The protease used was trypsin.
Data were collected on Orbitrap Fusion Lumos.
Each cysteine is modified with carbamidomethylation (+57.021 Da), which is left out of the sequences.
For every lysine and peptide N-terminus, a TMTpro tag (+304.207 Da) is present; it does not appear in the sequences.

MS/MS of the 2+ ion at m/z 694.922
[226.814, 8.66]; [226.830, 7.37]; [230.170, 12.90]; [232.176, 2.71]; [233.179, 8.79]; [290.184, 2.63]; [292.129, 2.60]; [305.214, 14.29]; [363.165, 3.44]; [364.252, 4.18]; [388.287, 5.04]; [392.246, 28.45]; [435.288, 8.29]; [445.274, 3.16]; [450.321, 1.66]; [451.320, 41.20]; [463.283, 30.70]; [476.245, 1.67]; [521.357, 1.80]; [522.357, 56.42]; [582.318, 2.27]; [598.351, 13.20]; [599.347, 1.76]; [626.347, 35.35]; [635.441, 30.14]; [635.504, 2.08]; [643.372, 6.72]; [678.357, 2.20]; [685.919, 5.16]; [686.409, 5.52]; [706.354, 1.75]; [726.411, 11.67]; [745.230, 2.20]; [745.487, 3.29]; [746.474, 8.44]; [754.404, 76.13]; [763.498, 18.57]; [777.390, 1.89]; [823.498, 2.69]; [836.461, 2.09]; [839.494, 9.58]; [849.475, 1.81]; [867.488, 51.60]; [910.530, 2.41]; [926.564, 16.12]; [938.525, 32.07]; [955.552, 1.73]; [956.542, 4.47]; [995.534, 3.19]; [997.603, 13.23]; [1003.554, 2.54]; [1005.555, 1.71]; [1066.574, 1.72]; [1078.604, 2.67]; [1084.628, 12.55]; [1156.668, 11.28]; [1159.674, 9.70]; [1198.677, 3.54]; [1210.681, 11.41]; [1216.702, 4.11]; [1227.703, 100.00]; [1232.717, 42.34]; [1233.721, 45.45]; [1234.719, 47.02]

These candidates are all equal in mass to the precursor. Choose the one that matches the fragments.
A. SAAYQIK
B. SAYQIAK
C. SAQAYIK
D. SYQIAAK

SAYQIAK, listed as B.

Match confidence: almost certain
Annotation:
- 292.129: internal-YQ
- 305.214: cleaved tag
- 363.165: internal-AYQ
- 364.252: a1
- 392.246: b1
- 435.288: a2
- 445.274: b2-18
- 451.320: y1
- 463.283: b2
- 522.357: y2
- 598.351: a3
- 626.347: b3
- 635.441: y3
- 685.919: precursor-18(2+)
- 686.409: precursor-17(2+)
- 726.411: a4
- 745.487: y4-18
- 746.474: y4-17
- 754.404: b4
- 763.498: y4
- 839.494: a5
- 849.475: b5-18
- 867.488: b5
- 910.530: a6
- 926.564: y5
- 938.525: b6
- 997.603: y6